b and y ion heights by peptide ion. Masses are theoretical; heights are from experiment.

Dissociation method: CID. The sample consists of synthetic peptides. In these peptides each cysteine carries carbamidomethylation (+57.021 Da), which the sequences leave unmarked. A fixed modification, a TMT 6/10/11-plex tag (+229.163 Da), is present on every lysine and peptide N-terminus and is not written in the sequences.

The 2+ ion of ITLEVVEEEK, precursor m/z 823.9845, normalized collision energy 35
343.254 28 b1
376.276 32 y1
444.302 32 b2
505.318 35 y2
557.386 28 b3
634.361 47 y3
686.429 100 b4
763.404 55 y4
785.497 69 b5
862.472 69 y5
884.565 43 b6
961.540 67 y6
1013.608 41 b7
1090.583 50 y7
1142.651 28 b8
1203.667 30 y8
1271.693 24 b9
1304.715 72 y9

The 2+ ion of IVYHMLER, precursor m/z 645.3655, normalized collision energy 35
304.162 3 y2
343.254 44 b1
371.726 57 b4^2+
417.246 4 y3
437.246 44 b5^2+
442.323 36 b2
474.242 6 y7^2+
493.788 21 b6^2+
548.286 16 y4
558.310 42 b7^2+
605.386 52 b3
685.345 27 y5
742.445 38 b4
848.408 49 y6
873.485 24 b5
947.477 100 y7
986.569 20 b6
1115.612 62 b7

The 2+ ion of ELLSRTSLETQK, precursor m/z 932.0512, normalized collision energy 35
359.213 8 b1
376.276 26 y1
472.297 8 b2
504.334 12 y2
585.381 9 b3
596.348 2 y8^2+
605.382 44 y3
629.864 3 b9^2+
639.864 2 y9^2+
672.413 6 b4
680.388 3 b10^2+
696.406 2 y10^2+
734.425 11 y4
744.417 12 b11^2+
752.948 100 y11^2+
828.514 8 b5
847.509 11 y5
934.541 1 y6
1016.594 4 b7
1035.588 19 y7
1129.678 12 b8
1191.689 4 y8
1258.720 36 b9
1278.721 6 y9
1359.768 8 b10
1391.806 4 y10
1487.827 19 b11
1504.890 8 y11

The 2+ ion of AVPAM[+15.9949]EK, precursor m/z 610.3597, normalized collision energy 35
301.207 49 b1
376.276 21 y1
400.276 100 b2
410.725 4 y5^2+
460.260 5 y6^2+
497.328 2 b3
505.318 6 y2
568.366 4 b4
652.354 4 y3
715.401 2 b5
723.391 2 y4
820.444 98 y5
844.444 9 b6
919.512 12 y6

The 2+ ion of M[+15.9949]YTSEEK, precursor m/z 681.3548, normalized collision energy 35
361.200 12 y4^2+
376.276 89 y1
377.206 51 b1
493.256 3 y6^2+
505.318 81 y2
540.269 25 b2
634.361 32 y3
641.317 27 b3
721.393 60 y4
728.349 9 b4
822.441 54 y5
857.391 48 b5
985.504 100 y6
986.434 93 b6

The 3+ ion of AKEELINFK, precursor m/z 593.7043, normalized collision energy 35
188.642 1 y1^2+
301.207 3 b1
329.736 5 b2^2+
375.739 1 y4^2+
376.276 23 y1
394.258 25 b3^2+
458.779 100 b4^2+
515.321 59 b5^2+
523.344 26 y2
561.324 1 y7^2+
571.863 46 b6^2+
628.884 55 b7^2+
637.387 54 y3
658.465 2 b2
702.419 17 b8^2+
739.953 12 y8^2+
750.471 23 y4
787.508 2 b3
863.555 16 y5
916.550 4 b4
992.598 6 y6
1029.635 6 b5
1121.640 2 y7
1142.719 4 b6
1256.761 1 b7

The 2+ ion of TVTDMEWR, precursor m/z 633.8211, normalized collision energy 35
331.218 7 b1
361.198 90 y2
430.286 6 b2
490.241 1 y3
531.334 5 b3
621.281 68 y4
646.361 79 b4
736.308 3 y5
777.401 14 b5
837.356 7 y6
906.444 100 b6
936.424 7 y7
1092.523 7 b7